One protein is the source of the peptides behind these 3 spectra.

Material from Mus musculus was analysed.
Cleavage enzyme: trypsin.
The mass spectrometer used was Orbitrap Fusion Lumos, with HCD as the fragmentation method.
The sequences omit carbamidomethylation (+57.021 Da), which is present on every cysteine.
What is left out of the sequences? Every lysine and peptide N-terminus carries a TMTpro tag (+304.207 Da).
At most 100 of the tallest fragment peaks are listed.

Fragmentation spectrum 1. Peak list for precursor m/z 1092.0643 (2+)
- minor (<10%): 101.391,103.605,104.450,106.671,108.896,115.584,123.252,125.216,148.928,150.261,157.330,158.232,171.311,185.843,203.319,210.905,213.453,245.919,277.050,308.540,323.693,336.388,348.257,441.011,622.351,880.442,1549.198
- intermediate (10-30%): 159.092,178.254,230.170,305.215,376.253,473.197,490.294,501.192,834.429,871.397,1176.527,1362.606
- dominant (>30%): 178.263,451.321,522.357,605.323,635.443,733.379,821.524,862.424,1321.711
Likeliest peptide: ANDQEPCGWWLAK
Reliability: 99%
Fragment ions:
159.09 → Imm-W
305.22 → cleaved tag
348.26 → a1
376.25 → b1
451.32 → y1
490.29 → b2
501.19 → internal PCGW
522.36 → y2
605.32 → b3
635.44 → y3
733.38 → b4
821.52 → y4
834.43 → a5
862.42 → b5
1176.53 → b8
1321.71 → y8
1362.61 → b9

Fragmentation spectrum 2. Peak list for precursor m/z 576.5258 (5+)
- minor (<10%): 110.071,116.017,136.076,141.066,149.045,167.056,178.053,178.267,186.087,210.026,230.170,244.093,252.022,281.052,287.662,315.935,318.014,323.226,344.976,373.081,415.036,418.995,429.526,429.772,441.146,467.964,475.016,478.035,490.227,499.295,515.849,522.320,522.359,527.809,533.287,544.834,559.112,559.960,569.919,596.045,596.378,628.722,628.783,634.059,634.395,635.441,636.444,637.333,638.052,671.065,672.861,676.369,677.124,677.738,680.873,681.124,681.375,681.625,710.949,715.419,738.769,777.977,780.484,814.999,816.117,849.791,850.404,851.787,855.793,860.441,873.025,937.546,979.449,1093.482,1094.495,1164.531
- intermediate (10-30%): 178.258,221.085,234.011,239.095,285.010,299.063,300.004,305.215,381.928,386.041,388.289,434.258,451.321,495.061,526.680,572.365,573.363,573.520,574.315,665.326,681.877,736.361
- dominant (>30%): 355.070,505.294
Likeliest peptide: EACANENAHKDFKK
Reliability: 99%
Fragment ions:
110.07 → Imm-H
305.22 → cleaved tag
434.26 → b1
451.32 → y1
505.29 → b2
515.85 → y3^2
526.68 → y5^3
572.37 → y6^3
573.36 → y4^2
596.05 → y7^3
596.38 → y7^3 isotope
634.06 → y8^3
634.40 → y8^3 isotope
637.33 → a3
665.33 → b3
736.36 → b4
738.77 → y11^3
850.40 → b5
979.45 → b6
1093.48 → b7
1094.50 → b7 isotope
1164.53 → b8

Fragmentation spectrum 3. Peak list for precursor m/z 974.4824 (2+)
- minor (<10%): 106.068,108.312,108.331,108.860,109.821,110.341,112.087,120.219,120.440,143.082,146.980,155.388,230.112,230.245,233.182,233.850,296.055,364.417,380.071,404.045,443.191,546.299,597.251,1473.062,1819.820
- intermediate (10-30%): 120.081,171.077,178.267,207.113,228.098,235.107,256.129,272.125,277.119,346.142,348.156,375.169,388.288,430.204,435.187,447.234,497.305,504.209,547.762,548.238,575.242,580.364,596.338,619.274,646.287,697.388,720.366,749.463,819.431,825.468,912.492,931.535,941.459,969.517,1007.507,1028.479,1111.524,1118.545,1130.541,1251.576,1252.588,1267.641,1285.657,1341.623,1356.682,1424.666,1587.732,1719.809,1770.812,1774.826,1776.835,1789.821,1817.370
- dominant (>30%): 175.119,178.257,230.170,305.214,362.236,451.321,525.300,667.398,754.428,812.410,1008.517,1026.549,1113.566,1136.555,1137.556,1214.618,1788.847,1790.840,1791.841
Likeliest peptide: GYATDESTVSSVQGSR
Reliability: 99%
Fragment ions:
112.09 → Imm-R-17
175.12 → y1
305.21 → cleaved tag
362.24 → b1
430.20 → y4-17
447.23 → y4
497.31 → a2
525.30 → b2
546.30 → y5
596.34 → b3
697.39 → b4
720.37 → y7
812.41 → b5
819.43 → y8
941.46 → b6
1007.51 → y10
1028.48 → b7
1111.52 → b8-18
1118.55 → y11-18
1136.56 → y11
1137.56 → y11 isotope
1251.58 → y12
1252.59 → y12 isotope

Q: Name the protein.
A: RNA-binding protein FXR1 (Fxr1, Q61584).

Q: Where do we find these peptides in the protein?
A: ANDQEPCGWWLAK (71-83), EACANENAHKDFKK (139-152), GYATDESTVSSVQGSR (395-410).

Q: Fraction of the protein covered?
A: The peptides include 43 of the 677 residues of the protein (6%).